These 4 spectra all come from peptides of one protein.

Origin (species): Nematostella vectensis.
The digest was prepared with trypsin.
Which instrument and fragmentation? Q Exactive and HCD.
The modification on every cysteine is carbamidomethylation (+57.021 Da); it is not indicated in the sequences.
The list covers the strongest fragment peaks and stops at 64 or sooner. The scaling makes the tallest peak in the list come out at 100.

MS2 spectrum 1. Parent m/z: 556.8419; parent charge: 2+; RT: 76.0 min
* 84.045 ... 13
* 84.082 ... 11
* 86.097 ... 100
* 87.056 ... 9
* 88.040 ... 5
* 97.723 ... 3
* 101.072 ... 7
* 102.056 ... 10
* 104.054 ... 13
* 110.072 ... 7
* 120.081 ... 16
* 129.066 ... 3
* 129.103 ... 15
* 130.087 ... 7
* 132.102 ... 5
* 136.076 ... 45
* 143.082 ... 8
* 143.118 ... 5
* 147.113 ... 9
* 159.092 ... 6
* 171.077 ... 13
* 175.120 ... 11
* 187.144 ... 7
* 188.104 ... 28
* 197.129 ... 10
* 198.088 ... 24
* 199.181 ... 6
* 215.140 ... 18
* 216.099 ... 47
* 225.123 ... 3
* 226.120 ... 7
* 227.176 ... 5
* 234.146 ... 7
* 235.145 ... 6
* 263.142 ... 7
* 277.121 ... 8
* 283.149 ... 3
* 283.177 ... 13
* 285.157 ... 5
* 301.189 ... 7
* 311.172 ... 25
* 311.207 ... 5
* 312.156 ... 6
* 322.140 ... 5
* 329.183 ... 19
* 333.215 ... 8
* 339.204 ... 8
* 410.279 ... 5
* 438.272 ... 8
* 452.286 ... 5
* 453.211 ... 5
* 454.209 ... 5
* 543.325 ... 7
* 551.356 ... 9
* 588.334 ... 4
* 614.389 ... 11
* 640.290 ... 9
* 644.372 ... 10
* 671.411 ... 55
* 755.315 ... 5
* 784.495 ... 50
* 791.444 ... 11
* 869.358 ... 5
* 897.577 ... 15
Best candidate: NTIIGPALVSK, 0.99
Annotation:
ion	m/z
Imm-K-NH3	84.082
Imm-L/I	86.097
a1	87.056
y1-H2O	129.103
y1-NH3	130.087
y1	147.113
internal TI-CO	187.144
a2	188.104
internal TI-H2O	197.129
b2-H2O	198.088
internal II-CO	199.181
internal TI	215.140
b2	216.099
internal GPA	226.120
internal II	227.176
y2	234.146
a3	301.189
b3-H2O	311.172
b3-NH3	312.156
b3	329.183
y3	333.215
internal IGPA	339.204
y6	614.389
y7	671.411
y8	784.495
y9	897.577

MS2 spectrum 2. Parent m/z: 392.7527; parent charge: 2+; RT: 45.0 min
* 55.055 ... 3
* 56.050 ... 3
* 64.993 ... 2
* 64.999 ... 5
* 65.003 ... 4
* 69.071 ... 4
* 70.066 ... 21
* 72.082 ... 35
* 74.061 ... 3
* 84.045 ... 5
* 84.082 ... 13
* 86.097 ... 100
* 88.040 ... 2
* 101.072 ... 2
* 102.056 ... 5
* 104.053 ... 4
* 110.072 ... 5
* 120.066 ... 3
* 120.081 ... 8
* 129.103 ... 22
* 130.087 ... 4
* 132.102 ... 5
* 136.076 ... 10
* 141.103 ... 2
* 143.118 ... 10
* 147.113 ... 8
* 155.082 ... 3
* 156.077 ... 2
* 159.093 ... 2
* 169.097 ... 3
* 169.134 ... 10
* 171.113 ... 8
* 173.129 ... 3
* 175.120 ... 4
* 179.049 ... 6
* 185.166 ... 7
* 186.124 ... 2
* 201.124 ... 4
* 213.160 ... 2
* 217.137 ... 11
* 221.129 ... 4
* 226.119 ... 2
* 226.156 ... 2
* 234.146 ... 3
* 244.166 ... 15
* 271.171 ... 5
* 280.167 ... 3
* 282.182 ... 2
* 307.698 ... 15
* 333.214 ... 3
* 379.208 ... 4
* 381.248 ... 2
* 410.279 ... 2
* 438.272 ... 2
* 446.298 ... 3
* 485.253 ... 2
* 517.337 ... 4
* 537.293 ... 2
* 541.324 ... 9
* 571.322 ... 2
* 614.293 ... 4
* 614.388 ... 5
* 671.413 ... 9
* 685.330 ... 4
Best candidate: IGPALVSK, 0.99
Annotation:
ion	m/z
Imm-P	70.066
Imm-V	72.082
Imm-K-NH3	84.082
Imm-L/I	86.097
y1-H2O	129.103
y1-NH3	130.087
internal PA-CO	141.103
a2	143.118
y1	147.113
internal GP	155.082
internal PA	169.097
b2	171.113
internal LV-CO	185.166
internal LV	213.160
internal GPA	226.119
y2	234.146
internal PAL	282.182
y6 2+	307.698
y3	333.214
internal PALV	381.248
y4	446.298
y5	517.337
y6	614.388
y7	671.413

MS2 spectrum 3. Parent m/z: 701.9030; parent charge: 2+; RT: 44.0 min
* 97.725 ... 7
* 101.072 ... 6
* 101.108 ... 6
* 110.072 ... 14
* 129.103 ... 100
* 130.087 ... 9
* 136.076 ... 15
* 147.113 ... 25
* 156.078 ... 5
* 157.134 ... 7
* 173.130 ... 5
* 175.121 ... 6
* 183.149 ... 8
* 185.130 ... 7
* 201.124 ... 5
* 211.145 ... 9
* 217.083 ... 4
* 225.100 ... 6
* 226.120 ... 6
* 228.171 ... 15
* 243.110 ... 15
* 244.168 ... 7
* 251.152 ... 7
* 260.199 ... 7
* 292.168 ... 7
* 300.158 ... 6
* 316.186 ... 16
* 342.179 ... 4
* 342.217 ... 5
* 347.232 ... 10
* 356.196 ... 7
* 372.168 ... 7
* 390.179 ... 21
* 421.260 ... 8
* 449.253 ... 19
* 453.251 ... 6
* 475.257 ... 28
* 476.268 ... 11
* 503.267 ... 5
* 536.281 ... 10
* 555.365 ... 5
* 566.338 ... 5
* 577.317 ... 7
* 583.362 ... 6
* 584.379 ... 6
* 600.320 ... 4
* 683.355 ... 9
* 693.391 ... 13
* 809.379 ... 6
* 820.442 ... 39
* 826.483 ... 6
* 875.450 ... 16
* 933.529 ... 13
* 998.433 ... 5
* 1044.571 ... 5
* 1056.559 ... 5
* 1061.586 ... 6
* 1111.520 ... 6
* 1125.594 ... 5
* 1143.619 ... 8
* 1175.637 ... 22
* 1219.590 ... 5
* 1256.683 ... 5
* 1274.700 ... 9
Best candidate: KVNQIGSVTESIK, 0.99
Annotation:
ion	m/z
Imm-Q	101.072
a1	101.108
y1-H2O	129.103
y1-NH3	130.087
y1	147.113
b2-NH3	211.145
b2	228.171
y2	260.199
internal VNQ	342.179
b3	342.217
y3	347.232
internal NQI	356.196
b4-NH3	453.251
y4	476.268
a5	555.365
b5-NH3	566.338
y5	577.317
b5	583.362
precursor-NH3 2+	693.391
y8	820.442
b8	826.483
y9	933.529
y10-NH3	1044.571
b10	1056.559
y10	1061.586
b11-H2O	1125.594
b11	1143.619
y11	1175.637
b12	1256.683
y12	1274.700

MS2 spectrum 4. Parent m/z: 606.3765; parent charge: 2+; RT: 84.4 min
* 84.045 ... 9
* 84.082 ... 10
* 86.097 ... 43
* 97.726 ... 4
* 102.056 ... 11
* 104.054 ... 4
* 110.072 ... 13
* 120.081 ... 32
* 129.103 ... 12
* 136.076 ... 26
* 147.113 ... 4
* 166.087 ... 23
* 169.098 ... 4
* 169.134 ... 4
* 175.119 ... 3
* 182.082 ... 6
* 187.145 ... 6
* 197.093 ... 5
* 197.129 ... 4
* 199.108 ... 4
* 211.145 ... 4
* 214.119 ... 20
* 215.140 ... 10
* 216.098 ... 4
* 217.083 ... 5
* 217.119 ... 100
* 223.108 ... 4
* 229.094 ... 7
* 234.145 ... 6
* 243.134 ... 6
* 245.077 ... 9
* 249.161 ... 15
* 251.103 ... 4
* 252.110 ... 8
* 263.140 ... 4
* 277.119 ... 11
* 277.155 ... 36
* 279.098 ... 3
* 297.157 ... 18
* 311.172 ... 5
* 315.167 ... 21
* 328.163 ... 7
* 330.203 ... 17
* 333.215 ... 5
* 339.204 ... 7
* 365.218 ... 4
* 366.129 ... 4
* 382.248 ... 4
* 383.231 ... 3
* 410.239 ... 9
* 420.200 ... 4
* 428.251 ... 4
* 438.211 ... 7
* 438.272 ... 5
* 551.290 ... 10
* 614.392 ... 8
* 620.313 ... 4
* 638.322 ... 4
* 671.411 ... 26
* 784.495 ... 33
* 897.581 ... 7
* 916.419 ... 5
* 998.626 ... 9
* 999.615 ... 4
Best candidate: VNTIIGPALVSK, 0.99
Annotation:
ion	m/z
Imm-K-NH3	84.082
Imm-L/I	86.097
y1-H2O	129.103
y1	147.113
internal PA	169.098
internal TI-CO	187.145
b2-NH3	197.093
internal TI-H2O	197.129
b2	214.119
internal TI	215.140
internal NT	216.098
y2-NH3	217.119
y2	234.145
b3-H2O	297.157
b3	315.167
y3	333.215
internal IGPA	339.204
b4-H2O	410.239
b4	428.251
y6	614.392
y7	671.411
y8	784.495
y9	897.581
y10	998.626

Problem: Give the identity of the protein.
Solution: Enolase (NEMVEDRAFT_v1g229475, A7S5Z0).

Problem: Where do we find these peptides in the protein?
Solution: VNTIIGPALVSK (69-80), NTIIGPALVSK (70-80), IGPALVSK (73-80), KVNQIGSVTESIK (344-356).

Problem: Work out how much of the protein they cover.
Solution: 6% (25 of 434 residues).